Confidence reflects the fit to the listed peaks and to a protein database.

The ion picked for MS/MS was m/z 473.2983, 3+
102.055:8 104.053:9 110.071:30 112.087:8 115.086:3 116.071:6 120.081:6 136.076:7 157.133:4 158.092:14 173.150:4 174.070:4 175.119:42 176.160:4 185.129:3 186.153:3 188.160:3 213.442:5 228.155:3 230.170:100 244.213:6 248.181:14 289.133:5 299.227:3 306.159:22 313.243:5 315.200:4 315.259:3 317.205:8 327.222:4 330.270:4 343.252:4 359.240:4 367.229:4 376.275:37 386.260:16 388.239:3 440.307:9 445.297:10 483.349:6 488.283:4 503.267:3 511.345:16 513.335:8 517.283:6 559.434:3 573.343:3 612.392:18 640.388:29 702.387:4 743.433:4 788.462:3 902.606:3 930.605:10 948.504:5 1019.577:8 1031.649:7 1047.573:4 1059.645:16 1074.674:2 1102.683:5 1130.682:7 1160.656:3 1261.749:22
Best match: [TMT6plex]-K[TMT6plex]TLEEAIR (prob. 95%)
Modified residues: a TMT 6/10/11-plex tag on the N-terminus and a TMT 6/10/11-plex tag on K1
Molecular formula: C57[13C]8H114N14[15N]2O18
Calculated monoisotopic mass: 1416.8706 Da
Precursor mass error: +1.7 ppm
Explained intensity: 37%
Bond coverage: 4 of 7
Protein: Annexin A11 (ANXA11, P50995)
Species: Homo sapiens
Fragment annotation: 102.06 [imm. E] | 112.09 [imm. R-NH3] | 158.09 [y_1-NH3] | 175.12 [y_1] | 230.17 [tag ion] | 359.24 [y_3] | 488.28 [y_4] | 559.43 [a_1] | 902.61 [a_4] | 930.61 [b_4] | 1031.65 [a_5] | 1059.65 [b_5] | 1102.68 [a_6] | 1130.68 [b_6]

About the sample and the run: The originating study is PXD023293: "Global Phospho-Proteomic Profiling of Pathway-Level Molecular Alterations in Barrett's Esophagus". The sample originates from Homo sapiens. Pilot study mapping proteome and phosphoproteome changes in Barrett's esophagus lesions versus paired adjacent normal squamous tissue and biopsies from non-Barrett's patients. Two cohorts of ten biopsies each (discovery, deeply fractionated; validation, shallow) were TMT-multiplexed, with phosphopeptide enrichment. Recorded for this sample: material: esophageal biopsy; multiplexed: Barrett's esophagus, paired adjacent normal and non-Barrett's control biopsies. Proteins were proteolysed with trypsin. Acquired on Q Exactive HF-X. These are deconvoluted peaks, so an ion of higher charge, the precursor included, can appear at its 1+ m/z.